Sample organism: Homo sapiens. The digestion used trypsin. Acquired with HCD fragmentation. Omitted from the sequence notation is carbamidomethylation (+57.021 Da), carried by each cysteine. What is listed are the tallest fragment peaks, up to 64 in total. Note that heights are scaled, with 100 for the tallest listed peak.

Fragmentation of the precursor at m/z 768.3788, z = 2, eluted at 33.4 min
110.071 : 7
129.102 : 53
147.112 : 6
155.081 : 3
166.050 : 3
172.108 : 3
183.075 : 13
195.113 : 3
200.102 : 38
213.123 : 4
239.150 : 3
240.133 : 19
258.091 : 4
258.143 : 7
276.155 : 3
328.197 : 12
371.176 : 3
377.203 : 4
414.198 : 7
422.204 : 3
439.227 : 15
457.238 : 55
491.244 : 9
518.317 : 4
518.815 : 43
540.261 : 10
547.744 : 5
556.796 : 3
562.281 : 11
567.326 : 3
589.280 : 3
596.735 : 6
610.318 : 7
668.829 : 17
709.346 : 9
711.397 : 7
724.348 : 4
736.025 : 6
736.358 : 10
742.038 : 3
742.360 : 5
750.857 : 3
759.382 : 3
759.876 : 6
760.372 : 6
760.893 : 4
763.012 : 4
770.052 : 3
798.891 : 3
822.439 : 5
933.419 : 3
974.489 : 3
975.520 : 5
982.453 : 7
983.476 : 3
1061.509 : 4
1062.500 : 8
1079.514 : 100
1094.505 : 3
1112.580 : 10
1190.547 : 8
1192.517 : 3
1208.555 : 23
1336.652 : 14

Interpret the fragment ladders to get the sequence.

For precursor m/z 768.3788 and charge 2+: neutral mass 1534.743 Da.

The y ladder begins at 19.018 (water plus a proton) and is read from the C-terminus:
y1 147.112: +128.094 = K
y2 276.155: +129.043 = E
y3 377.203: +101.048 = T
y4 491.244: +114.041 = N
y5 562.281: +71.037 = A
y6 709.346: +147.065 = F
y7 822.439: +113.093 = L/I
y8 982.453: +160.014 = C(+57.02)
y9 1079.514: +97.061 = P
y10 1208.555: +129.041 = E
y11 1336.652: +128.097 = K
From the last y ion to the intact peptide (MH+): 199.10 = a gap that could be A + Q

b-ion series, N-terminus onward, starting at 1.007 (a proton):
b2 200.102: +199.095 = a gap that could be A + Q
b3 328.197: +128.095 = K
b4 457.238: +129.041 = E

Reading, N- to C-terminus: [199.095 Da]KEPCLFANTEK (unresolved stretches are given as masses). Leu and Ile weigh the same, so both are written L.

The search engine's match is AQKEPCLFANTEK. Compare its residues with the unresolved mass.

The gap of 199.095 is AQ, calculated 199.096.
The peptide's calculated mass is 1534.745 Da.

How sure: high, 99%
Fragment assignments:
129.102 y1-H2O
147.112 y1
172.108 a2
183.075 b2-NH3
200.102 b2
258.091 int PC
258.143 y2-H2O
276.155 y2
328.197 b3
371.176 int PCL
377.203 y3
439.227 b4-H2O
457.238 b4
491.244 y4
540.261 y9 2+
562.281 y5
589.280 int PCLFA
668.829 y11 2+
709.346 y6
724.348 y12-NH3 2+
822.439 y7
982.453 y8
1061.509 y9-H2O
1079.514 y9
1190.547 y10-H2O
1208.555 y10
1336.652 y11